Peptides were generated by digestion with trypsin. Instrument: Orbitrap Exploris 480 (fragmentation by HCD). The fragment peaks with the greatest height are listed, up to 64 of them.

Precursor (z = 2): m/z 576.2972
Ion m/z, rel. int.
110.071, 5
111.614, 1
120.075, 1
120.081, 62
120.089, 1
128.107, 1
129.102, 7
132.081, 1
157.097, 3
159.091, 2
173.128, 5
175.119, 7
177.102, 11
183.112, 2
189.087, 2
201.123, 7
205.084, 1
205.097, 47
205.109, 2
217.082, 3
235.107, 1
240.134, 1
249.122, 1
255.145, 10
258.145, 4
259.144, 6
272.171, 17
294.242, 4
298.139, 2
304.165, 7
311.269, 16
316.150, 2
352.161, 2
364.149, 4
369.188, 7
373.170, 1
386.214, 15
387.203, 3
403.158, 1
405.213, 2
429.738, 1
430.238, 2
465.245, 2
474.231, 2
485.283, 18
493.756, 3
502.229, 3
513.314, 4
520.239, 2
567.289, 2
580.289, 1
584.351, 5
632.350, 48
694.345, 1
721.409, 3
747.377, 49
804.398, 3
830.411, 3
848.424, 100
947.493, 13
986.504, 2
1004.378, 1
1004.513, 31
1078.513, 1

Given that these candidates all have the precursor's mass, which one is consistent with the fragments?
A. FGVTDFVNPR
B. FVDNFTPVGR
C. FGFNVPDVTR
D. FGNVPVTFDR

FGVTDFVNPR, choice A.

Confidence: firm, 99%
Fragment matches:
120.08 imm F
129.10 internal-GV-CO
157.10 internal-GV
173.13 internal-VT-CO
175.12 y1
177.10 a2
183.11 internal-VT-H2O
189.09 internal-TD-CO
201.12 internal-VT
205.10 b2
217.08 internal-TD
240.13 internal-GVT-H2O
255.15 y2-NH3
258.15 internal-GVT
272.17 y2
298.14 internal-VTD-H2O
304.17 b3
316.15 internal-VTD
364.15 internal-TDF
369.19 y3-NH3
373.17 internal-GVTD
386.21 y3
387.20 b4-H2O
405.21 b4
465.25 y8-H2O++
485.28 y4
493.76 y9-H2O++
502.23 b5-H2O
520.24 b5
567.29 precursor-H2O++
632.35 y5
747.38 y6
830.41 y7-H2O
848.42 y7
947.49 y8
986.50 y9-H2O
1004.51 y9